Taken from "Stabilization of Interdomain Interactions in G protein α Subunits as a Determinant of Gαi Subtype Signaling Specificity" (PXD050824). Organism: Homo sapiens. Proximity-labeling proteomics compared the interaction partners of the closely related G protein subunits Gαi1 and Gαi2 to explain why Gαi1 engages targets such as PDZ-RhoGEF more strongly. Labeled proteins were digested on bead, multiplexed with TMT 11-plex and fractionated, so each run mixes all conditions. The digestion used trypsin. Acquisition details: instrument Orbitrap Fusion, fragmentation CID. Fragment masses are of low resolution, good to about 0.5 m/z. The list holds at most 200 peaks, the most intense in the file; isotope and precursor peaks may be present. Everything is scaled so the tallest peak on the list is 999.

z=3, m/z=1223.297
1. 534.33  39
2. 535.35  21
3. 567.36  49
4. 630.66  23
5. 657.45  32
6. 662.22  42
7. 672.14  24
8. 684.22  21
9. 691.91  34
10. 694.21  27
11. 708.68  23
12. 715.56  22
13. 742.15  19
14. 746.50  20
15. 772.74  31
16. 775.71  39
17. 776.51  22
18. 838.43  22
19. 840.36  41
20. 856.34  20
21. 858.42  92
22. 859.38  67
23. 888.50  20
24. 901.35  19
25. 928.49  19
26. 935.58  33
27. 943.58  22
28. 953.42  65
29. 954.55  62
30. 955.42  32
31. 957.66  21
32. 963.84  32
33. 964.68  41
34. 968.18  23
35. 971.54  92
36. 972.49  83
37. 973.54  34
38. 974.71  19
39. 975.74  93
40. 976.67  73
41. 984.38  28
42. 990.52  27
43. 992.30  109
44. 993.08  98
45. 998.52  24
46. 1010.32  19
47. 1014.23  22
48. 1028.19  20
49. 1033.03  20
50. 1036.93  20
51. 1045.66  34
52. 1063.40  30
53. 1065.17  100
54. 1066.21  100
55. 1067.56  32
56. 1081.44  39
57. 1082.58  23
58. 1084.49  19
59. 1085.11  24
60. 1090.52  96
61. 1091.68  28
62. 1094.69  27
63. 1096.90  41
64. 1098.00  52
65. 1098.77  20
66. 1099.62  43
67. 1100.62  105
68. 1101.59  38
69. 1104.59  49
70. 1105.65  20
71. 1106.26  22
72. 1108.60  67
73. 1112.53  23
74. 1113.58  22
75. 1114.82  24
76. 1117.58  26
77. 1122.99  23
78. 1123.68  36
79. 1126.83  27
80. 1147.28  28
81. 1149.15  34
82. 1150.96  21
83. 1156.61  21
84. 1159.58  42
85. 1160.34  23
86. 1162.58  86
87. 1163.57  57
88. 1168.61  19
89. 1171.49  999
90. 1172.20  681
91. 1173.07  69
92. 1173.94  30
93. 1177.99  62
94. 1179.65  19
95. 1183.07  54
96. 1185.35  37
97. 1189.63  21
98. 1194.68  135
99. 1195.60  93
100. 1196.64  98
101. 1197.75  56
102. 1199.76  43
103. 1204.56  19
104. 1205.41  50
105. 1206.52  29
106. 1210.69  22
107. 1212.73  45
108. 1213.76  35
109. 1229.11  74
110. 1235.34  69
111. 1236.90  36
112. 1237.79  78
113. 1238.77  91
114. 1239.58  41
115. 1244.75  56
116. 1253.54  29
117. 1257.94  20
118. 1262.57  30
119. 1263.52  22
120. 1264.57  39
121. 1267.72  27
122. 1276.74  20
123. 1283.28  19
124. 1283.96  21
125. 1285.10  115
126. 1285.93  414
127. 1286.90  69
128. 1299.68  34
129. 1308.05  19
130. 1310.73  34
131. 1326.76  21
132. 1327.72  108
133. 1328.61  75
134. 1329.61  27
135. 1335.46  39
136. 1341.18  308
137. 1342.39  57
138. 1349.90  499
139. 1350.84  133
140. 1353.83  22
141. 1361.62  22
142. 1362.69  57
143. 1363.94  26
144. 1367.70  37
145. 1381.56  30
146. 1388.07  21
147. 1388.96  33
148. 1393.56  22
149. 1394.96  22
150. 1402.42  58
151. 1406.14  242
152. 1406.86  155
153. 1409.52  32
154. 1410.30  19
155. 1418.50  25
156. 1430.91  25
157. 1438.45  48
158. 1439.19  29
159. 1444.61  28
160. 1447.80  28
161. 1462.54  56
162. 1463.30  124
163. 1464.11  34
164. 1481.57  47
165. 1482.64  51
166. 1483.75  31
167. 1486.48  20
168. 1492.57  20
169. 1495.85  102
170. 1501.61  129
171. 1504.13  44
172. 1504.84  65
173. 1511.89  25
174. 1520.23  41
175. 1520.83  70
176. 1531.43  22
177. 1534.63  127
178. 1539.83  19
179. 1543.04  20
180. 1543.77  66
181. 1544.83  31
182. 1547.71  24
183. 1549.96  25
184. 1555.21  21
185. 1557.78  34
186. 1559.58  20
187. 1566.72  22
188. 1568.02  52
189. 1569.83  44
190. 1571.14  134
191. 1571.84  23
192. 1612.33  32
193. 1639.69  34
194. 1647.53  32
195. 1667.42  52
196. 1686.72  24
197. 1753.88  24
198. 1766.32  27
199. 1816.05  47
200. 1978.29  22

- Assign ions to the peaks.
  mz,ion
534.33,y(3) +SAK[+229.1629]
975.74,y(7)
1090.52,y(8) +D
1237.79,y(9) +F
992.30,y(14)++
1171.49,y(17)++ +PNF
1285.10,y(19)++ +ID
1406.14,y(21)++ +LQ
858.42,b(8)
971.54,b(9) +L
1099.62,b(10) +Q
1212.73,b(11) +I
1327.72,b(12) +D
1194.68,b(11)-H2O
1406.86,b(13)-H2O
1162.58,y(17)-H2O++ or y(17)-NH3++
976.67,y(7) isotope
1091.68,y(8) isotope
1195.60,b(11)-H2O isotope
1213.76,b(11) isotope
1328.61,b(12) isotope

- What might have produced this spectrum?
  DDVAQTDLLQIDPNFGSK[+229.1629]EDFDSLLQSAK[+229.1629]
Confidence: 99%

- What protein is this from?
  Amino acid transporter heavy chain SLC3A2 (SLC3A2, P08195), residues 270 to 298.